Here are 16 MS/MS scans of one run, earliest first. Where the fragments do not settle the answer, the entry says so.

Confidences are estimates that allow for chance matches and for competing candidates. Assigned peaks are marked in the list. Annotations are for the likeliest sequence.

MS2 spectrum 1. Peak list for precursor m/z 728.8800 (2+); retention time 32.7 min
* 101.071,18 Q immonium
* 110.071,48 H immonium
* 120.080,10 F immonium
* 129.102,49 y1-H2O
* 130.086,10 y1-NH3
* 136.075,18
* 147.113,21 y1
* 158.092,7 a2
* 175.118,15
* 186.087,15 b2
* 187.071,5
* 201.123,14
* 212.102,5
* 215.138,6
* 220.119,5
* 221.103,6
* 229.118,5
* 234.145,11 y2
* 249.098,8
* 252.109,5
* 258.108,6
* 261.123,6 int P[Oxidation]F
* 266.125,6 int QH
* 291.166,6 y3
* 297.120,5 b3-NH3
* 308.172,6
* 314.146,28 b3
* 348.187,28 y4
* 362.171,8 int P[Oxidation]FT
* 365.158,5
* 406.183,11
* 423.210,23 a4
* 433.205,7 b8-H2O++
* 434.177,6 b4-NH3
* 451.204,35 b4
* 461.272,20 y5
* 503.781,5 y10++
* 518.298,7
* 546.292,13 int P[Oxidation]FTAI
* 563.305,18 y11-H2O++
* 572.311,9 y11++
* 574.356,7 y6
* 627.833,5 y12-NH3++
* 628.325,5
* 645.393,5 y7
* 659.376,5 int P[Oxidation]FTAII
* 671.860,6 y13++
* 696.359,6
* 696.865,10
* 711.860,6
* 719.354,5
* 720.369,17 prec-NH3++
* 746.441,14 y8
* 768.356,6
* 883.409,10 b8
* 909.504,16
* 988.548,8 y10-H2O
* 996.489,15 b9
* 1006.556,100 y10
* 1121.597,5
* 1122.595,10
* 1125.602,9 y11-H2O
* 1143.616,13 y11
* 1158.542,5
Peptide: NAQHP[Oxidation]FTAIIGGSK, 55%; or anything else, 45%

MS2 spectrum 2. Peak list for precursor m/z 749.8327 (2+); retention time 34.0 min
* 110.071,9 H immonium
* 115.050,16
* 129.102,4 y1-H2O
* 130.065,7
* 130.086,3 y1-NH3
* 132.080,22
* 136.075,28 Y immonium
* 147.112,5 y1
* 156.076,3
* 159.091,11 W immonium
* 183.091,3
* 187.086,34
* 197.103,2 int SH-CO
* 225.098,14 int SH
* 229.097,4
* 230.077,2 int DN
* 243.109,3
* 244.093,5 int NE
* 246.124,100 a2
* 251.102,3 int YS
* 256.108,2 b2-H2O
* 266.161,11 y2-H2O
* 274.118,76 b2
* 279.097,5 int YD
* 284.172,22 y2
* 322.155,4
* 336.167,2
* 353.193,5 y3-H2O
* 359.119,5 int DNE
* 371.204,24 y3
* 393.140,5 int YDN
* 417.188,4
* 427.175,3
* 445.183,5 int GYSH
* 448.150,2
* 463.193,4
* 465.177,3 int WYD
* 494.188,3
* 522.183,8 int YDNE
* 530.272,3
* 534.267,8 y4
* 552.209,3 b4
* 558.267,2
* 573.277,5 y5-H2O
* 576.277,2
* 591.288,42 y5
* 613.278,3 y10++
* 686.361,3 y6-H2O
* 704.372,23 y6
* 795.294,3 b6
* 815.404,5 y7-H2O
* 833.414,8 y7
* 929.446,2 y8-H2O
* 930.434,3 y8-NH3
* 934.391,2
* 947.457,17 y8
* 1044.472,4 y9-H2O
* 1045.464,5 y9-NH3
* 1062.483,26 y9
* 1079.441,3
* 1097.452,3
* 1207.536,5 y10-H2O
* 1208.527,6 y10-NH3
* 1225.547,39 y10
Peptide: SWYDNEIGYSHK, 99%

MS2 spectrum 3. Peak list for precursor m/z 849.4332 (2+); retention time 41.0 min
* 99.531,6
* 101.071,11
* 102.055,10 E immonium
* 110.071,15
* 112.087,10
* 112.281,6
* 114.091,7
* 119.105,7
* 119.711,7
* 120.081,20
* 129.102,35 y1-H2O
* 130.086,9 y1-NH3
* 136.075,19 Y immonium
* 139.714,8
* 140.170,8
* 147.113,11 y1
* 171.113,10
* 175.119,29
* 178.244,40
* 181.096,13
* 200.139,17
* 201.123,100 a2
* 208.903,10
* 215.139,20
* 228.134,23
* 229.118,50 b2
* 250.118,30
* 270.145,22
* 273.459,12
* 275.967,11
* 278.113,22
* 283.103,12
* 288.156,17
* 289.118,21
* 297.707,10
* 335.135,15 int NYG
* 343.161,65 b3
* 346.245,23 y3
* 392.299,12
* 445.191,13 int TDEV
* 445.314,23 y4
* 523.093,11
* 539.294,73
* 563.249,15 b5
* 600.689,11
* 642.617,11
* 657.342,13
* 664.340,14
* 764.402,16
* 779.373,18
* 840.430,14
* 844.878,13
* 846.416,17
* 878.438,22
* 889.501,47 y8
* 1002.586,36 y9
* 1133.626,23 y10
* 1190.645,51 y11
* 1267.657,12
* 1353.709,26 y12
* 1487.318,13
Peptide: DINYGMLTDEVVAKK picked at isotope +2, 90%

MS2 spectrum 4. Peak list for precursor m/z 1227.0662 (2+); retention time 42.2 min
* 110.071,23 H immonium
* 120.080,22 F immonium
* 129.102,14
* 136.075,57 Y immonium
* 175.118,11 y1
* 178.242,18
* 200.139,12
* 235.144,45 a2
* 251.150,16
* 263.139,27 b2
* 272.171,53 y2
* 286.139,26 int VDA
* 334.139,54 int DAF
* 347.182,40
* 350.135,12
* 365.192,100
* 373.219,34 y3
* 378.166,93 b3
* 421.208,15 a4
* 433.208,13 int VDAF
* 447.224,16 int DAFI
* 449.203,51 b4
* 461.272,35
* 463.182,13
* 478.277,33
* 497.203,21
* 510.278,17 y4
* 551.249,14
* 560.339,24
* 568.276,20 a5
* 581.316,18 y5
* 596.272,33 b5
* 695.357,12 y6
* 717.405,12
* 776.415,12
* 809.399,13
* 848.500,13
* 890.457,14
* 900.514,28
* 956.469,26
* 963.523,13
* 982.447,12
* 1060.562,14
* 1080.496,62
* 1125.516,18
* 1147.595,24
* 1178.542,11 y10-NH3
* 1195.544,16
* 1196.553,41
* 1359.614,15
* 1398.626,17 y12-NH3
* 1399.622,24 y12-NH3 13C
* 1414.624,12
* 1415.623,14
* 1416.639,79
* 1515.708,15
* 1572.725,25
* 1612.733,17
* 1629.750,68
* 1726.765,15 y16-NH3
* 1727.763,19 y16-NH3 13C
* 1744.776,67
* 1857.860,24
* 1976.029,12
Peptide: YVDAFIDGGVGYTHFN[Deamidated]NAHTPR picked at isotope +1, 75%; or YVDAFIDGGVGYTHFNNAHTPR picked at isotope +2, 5%; or YVDAFIDGGVGYTHFNN[Deamidated]AHTPR picked at isotope +1, 5%
The 1 Da shift has two readings: isotope or deamidation.

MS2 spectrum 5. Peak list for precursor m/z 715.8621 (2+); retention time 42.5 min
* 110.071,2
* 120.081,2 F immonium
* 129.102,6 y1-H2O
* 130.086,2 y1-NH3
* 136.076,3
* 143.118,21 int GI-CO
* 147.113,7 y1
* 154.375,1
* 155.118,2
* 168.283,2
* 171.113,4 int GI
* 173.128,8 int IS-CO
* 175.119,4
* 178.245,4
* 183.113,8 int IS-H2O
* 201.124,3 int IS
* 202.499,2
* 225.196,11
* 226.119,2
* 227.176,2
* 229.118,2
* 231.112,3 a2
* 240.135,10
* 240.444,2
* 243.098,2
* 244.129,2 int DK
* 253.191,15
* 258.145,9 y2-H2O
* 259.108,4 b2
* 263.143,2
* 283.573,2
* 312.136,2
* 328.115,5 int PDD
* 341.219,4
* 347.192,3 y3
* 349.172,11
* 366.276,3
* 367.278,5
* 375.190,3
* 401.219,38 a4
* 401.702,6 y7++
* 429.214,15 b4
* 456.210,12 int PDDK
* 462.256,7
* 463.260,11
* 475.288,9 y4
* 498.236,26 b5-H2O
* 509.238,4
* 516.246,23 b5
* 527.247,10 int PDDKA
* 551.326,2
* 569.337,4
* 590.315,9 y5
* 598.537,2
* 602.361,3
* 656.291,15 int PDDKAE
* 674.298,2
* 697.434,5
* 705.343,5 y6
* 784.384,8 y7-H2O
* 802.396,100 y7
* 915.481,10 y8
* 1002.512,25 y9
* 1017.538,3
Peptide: [Glu->pyro-Glu]-EFGISIPDDKAEK, 75%; or anything else, 25%

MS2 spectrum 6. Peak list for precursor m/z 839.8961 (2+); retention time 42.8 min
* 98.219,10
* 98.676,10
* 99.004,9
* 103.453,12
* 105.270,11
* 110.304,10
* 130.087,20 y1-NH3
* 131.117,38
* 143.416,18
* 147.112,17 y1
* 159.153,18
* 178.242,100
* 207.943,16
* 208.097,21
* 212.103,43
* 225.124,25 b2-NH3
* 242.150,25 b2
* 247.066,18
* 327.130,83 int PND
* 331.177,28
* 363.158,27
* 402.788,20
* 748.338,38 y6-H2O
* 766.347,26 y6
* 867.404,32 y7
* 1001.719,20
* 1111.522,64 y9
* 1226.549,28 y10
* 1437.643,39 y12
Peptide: LQPNDPFTWASGW[Dioxidation]K, 20%; or LQPNDPFTW[Dioxidation]ASGWK, 15%; or anything else, 65%
Positional isomers that this scan does not fully resolve.

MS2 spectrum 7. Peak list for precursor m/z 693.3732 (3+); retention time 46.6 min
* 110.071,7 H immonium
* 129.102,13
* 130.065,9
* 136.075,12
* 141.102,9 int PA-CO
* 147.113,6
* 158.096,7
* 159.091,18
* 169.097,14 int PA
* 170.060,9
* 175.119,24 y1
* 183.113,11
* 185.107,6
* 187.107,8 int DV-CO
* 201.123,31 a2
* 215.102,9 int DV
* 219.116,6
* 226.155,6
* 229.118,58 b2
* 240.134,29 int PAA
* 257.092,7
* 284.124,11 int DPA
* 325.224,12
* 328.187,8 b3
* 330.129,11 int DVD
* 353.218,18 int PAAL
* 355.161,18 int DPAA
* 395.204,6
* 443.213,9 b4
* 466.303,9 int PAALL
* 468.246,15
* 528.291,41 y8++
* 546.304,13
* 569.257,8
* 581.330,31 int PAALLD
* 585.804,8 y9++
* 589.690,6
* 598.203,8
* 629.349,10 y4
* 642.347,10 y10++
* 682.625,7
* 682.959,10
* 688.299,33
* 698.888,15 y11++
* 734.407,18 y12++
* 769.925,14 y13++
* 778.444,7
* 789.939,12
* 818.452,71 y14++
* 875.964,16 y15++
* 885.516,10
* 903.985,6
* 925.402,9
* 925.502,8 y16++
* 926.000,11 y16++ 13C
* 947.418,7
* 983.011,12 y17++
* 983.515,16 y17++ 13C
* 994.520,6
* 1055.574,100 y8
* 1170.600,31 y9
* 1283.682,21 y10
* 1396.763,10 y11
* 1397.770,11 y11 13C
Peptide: IDVDPAALLDPSNKFH[Carbamidomethyl]LR, 70%; or anything else, 30%

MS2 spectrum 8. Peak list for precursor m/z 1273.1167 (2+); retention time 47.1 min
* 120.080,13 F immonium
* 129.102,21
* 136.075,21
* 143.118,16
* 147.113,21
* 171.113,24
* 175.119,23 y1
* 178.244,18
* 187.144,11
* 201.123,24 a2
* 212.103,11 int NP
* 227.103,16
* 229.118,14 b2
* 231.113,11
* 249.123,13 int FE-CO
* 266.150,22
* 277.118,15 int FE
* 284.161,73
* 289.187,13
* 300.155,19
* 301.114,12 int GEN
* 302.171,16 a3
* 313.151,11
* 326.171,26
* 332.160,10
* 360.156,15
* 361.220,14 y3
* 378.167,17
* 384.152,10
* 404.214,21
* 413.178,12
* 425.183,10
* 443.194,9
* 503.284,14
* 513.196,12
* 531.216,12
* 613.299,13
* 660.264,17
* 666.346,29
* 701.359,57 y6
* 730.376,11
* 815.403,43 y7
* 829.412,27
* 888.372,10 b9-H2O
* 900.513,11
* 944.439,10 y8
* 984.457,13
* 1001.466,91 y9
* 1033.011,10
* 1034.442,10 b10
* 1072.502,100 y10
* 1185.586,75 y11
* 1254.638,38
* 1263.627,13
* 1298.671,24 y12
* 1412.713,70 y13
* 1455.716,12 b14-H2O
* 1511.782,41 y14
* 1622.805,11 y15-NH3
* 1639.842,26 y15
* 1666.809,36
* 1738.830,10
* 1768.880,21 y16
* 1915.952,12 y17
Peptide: VETN[Deamidated]GGAFEQVNLLAGENPNESVR, 90%

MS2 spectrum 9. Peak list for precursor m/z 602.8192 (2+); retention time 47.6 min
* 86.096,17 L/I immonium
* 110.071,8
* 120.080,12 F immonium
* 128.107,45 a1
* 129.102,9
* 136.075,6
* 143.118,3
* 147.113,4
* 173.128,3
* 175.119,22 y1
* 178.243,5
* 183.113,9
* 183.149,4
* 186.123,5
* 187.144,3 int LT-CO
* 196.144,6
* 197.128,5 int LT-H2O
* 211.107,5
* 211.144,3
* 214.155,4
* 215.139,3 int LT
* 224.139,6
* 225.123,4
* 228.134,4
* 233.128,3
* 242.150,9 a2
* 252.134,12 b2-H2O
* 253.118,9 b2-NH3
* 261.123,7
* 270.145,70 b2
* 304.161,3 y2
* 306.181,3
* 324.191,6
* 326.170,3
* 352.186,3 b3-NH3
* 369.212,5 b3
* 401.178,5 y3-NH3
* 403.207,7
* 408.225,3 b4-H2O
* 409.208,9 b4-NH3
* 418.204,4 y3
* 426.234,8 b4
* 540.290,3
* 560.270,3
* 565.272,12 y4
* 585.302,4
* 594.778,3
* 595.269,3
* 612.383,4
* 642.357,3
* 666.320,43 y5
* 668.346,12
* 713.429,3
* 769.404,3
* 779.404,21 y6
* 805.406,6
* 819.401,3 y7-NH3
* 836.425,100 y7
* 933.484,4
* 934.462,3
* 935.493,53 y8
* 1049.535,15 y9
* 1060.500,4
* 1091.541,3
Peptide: [Acetyl]-INVGLTFNER, 55%; or anything else, 45%

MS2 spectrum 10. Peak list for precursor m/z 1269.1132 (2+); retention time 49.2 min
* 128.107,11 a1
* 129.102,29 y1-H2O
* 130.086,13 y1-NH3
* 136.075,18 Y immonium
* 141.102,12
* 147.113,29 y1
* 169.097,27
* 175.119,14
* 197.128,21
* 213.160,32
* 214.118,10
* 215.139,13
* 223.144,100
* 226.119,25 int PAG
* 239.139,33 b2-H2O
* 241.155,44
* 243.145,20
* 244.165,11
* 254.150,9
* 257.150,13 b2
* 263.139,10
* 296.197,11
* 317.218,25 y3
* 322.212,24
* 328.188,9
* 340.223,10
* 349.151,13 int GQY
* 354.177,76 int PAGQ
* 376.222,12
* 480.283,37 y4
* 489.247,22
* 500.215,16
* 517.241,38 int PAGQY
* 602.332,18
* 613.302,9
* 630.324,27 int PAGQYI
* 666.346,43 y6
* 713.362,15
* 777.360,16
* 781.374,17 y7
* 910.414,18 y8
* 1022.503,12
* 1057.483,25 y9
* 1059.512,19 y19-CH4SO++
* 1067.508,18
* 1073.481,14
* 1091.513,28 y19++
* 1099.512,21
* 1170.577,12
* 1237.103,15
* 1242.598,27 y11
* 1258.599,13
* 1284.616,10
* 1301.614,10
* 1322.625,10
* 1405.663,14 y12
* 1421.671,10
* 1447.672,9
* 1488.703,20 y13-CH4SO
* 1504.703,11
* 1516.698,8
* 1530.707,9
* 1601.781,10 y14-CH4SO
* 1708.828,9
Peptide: [Acetyl]-ITVPAGQYIM[Oxidation]YGKFEDGEYGIK, 35%; or anything else, 65%

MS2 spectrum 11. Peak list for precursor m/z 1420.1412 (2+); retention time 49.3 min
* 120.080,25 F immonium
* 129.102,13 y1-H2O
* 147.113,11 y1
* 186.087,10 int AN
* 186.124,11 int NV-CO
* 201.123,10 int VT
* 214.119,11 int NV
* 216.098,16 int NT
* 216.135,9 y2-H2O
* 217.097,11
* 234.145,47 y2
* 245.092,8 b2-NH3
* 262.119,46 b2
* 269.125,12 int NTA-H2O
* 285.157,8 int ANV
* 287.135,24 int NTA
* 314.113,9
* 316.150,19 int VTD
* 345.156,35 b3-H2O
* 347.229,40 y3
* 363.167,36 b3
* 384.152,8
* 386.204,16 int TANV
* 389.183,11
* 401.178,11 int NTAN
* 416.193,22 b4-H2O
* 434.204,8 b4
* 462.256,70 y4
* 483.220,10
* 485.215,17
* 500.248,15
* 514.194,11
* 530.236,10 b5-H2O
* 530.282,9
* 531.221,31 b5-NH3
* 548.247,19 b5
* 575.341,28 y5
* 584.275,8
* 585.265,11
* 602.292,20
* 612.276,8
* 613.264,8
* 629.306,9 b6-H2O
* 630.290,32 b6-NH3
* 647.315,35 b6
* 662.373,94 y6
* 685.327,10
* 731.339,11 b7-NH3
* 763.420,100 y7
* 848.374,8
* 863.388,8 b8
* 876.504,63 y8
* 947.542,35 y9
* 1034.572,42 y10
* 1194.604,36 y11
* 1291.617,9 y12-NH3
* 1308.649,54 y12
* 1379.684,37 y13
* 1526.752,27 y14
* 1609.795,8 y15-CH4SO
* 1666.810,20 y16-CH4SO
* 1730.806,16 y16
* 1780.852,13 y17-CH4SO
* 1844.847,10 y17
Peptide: FNTANVTDMNGM[Oxidation]FANC[Carbamidomethyl]SALTSLDLSK picked at isotope +1, 98%

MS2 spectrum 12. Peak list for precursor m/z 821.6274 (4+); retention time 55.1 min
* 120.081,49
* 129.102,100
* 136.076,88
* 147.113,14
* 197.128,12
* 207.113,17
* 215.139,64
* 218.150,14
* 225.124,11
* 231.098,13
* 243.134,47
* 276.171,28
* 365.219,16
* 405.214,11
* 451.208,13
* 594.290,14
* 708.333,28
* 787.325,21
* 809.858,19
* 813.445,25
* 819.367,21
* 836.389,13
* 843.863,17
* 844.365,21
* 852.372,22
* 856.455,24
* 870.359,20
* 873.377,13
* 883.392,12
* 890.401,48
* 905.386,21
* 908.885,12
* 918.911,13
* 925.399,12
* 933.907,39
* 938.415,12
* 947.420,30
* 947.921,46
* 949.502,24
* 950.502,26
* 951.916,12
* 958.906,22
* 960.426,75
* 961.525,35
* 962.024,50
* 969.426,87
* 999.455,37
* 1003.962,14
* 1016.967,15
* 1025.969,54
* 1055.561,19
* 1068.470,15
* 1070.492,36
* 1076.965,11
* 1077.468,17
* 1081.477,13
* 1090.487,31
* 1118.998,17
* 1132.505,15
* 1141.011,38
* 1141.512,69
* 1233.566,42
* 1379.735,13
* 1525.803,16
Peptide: no reliable match

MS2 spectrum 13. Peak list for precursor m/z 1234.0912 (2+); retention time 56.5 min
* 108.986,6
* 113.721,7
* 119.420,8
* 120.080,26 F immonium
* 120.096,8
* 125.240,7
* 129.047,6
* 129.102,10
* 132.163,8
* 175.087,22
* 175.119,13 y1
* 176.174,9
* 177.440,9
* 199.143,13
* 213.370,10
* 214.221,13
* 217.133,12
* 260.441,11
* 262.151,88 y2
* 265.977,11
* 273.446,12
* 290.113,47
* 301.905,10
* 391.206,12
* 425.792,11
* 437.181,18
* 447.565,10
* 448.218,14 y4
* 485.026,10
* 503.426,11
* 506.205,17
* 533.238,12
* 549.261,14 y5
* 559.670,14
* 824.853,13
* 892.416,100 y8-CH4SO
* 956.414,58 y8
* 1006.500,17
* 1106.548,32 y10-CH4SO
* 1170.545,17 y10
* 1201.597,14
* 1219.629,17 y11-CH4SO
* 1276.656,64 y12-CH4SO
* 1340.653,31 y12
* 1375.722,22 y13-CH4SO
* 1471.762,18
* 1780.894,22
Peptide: SWFSLGN[Deamidated]SFVGLTIPYM[Oxidation]TADSR picked at isotope +1, 50%; or SWFSLGNSFVGLTIPYM[Oxidation]TADSR picked at isotope +2, 35%; or anything else, 15%
The 1 Da shift has two readings: isotope or deamidation.

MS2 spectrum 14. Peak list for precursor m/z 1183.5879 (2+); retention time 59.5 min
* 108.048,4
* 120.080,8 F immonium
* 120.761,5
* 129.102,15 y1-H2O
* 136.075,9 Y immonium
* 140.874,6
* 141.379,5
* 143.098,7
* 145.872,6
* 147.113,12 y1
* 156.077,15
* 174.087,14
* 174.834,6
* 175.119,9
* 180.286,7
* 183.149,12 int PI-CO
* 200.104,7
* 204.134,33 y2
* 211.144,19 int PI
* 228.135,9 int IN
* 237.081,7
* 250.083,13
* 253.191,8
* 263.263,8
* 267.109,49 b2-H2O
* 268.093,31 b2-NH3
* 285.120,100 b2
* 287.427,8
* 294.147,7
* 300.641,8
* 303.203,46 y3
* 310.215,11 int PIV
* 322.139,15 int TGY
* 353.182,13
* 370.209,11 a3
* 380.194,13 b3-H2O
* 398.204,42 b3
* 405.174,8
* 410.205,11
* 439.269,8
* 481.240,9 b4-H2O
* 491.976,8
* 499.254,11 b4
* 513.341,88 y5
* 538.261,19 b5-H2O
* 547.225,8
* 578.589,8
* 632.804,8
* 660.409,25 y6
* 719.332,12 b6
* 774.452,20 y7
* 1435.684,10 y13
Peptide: [Acetyl]-NQITGYLVDNDGM[Oxidation]INFPIVGK, 80%; or anything else, 20%

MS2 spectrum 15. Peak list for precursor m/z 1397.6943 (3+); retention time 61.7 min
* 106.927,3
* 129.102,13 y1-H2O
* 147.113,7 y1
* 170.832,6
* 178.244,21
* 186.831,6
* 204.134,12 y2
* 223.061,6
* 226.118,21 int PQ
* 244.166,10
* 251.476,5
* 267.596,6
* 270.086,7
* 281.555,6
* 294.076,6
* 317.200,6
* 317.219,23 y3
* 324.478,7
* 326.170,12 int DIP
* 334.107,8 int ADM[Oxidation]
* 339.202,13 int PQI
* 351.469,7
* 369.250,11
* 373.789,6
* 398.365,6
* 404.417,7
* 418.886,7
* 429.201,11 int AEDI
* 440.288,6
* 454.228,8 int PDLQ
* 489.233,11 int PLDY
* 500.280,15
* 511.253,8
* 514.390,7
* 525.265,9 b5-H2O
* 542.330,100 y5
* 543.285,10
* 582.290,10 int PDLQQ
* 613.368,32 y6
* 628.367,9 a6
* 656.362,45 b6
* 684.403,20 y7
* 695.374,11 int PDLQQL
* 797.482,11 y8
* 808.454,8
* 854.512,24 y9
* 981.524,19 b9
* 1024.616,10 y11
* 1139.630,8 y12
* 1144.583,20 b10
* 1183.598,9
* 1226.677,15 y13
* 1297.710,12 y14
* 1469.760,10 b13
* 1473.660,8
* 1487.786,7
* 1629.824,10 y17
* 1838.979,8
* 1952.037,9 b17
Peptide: KVAEDIPLDYPDLQQLIADM[Oxidation]FETC[Carbamidomethyl]AASDGIGLAAPQIGK picked at isotope +1, 99%

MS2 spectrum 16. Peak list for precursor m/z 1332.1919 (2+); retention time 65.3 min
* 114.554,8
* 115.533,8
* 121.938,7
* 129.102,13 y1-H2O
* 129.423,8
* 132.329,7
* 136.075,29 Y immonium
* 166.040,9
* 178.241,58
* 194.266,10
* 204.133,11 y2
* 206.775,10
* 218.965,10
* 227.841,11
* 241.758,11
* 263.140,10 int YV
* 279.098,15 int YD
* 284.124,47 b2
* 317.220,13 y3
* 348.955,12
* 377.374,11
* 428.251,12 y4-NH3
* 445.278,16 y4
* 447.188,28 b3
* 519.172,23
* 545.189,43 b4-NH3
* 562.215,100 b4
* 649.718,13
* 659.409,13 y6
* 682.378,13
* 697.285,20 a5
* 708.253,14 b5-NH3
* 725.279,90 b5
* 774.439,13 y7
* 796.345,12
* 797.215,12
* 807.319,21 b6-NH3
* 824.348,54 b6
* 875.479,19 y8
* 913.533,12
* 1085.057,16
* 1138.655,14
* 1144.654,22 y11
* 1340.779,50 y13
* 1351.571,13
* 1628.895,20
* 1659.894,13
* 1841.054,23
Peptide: [Delta:H(2)C(2)]-QEYDYVLVDTAPVGLVTDTLQIGK, 90%

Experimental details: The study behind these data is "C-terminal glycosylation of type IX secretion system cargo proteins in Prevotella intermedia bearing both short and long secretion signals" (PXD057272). Sample: Prevotella intermedia ATCC 25611 = DSM 20706. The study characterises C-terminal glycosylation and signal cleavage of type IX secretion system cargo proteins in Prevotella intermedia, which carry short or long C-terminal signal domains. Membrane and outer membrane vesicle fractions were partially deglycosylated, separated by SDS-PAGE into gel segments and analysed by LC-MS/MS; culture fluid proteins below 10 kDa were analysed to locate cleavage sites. Proteolytic enzyme: trypsin. Instrument for these spectra: Orbitrap Fusion Lumos.